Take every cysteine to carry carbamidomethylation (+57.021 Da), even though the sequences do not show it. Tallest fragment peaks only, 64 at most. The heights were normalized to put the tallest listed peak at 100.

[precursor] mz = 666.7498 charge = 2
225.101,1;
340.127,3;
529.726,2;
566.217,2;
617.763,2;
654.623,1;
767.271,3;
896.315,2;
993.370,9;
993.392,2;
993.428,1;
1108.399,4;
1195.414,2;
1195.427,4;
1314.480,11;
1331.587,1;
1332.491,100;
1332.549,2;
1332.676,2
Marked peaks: 767.271 [y5], 896.315 [y6 +E], 993.370 [y7 +P], 1108.399 [y8 +D], 1195.427 [y9 +S], 225.101 [b2 +HS], 340.127 [b3 +D], 566.217 [b5 +PE], 617.763 [prec-H3PO4^2], 1332.491 [prec]
Match: HSDPESDFY(+79.97)R
P(correct): 0.95
Lower-ranked matches: HSDPES(+79.97)DFYR, probability 0.05
Localization is not certain.
Calculated monoisotopic mass: 1331.4820 Da | Mass error: +2.3 ppm | Cleavages seen: 5 of 9 | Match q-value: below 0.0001 | Protein: STAGA complex 65 subunit gamma (SUPT7L, O94864) | Organism: Homo sapiens | Measured neutral mass: 1331.485 Da | Order not fixed by the main ion series: S6-R10

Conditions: The sample was taken from Homo sapiens. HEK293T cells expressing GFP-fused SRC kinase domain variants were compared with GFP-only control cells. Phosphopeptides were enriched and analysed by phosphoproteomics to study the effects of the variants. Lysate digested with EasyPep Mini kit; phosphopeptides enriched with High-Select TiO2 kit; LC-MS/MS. The protease here was trypsin.